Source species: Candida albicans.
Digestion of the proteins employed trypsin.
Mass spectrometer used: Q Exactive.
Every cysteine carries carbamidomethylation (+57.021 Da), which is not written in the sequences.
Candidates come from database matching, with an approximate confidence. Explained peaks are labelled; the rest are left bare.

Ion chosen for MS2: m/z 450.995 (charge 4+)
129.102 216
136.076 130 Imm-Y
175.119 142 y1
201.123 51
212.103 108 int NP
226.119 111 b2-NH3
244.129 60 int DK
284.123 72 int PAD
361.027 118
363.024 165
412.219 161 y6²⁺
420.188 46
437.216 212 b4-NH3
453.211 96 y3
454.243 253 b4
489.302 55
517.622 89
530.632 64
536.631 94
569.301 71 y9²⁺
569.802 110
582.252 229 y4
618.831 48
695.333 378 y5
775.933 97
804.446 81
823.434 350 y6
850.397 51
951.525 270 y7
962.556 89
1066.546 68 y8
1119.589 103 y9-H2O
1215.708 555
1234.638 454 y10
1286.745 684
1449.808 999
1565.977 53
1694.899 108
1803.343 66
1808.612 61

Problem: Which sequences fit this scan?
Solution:
- KNPNLPADKKIEYDR (0.99)